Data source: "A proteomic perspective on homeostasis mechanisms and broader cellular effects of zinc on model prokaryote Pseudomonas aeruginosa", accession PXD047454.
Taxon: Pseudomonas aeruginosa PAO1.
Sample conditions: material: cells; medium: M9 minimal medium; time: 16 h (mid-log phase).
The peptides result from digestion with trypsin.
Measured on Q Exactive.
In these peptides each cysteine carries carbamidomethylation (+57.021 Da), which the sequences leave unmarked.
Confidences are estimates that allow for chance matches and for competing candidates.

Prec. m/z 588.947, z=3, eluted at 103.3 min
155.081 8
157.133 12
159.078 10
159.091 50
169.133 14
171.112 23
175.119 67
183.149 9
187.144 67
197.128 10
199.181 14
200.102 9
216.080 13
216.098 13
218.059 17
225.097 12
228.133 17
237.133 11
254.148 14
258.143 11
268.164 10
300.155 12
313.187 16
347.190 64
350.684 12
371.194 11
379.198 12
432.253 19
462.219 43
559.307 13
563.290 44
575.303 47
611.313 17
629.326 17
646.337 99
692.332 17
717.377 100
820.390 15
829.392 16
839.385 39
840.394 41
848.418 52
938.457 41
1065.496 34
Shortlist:
#1 QAITSAGAGCMAALDAEK (very strong, 99%)
Elemental formula: C71H121N21O27S2
Calculated mass: 1763.8182 Da
Explained intensity: 46%
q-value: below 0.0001
From protein: Thioredoxin reductase (trxB1, Q9I0M2)
Observed mass: 1763.819 Da
Assigned peaks:
159.078,internal-SA
200.102,b2
216.098,internal-SAG
218.059,internal-GC
258.143,y2-H2O
300.155,internal-ALD
313.187,b3
347.190,y3
350.684,y7-NH3^2
371.194,internal-AALD
462.219,y4
575.303,y5
611.313,b7-H2O
629.326,b7
646.337,y6
717.377,y7
848.418,y8